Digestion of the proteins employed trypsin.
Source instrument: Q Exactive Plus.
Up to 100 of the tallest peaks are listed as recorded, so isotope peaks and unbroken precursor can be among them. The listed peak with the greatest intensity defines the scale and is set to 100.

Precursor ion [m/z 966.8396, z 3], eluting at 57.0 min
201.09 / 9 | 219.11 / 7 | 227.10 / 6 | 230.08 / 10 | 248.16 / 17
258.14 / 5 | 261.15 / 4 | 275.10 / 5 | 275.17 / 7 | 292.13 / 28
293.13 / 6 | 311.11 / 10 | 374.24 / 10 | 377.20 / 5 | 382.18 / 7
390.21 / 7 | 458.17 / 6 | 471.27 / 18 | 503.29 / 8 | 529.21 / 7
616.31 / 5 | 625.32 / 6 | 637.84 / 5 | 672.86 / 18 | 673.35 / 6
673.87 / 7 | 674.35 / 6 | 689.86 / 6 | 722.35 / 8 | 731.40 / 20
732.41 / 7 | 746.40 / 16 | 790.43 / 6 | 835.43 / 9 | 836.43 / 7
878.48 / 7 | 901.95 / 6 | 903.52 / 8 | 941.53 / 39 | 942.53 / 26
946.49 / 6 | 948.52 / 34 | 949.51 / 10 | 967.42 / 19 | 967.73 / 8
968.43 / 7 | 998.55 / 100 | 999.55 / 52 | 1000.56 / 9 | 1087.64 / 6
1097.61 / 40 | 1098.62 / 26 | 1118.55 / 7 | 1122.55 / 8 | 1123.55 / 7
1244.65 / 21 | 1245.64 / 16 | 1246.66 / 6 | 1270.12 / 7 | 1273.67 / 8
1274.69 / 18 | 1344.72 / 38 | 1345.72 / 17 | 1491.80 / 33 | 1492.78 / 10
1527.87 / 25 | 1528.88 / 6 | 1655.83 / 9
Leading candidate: ILGGELDHLPEVAFYM(ox)VGPIEEVVQK, probable, 90%
Elemental formula: C133H208N30O40S
Error: +2.9 ppm
Intensity explained: 64%
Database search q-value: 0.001
Marked peaks: y(2) (275.17), y(3) (374.24), y(6) (731.40), y(8) (941.53), y(8)++ (471.27), y(9) (998.55), y(10) (1097.61), y(11) (1244.65), b(8) (835.43), b(9) (948.52), b(12) (1273.67), b(13) (1344.72), b(13)++ (672.86), b(14) (1491.80), b(14)++ (746.40), y(2)-NH3 (258.14), AF internal (219.11), PE internal (227.10), YM(ox) internal (311.11), AFY internal (382.18), FYM(ox) internal (458.17), AFYM(ox) internal (529.21), y(6) isotope (732.41), y(8) isotope (942.53), y(9) isotope (999.55), y(9) 2nd isotope (1000.56), y(10) isotope (1098.62), y(11) isotope (1245.64), b(13) isotope (1345.72)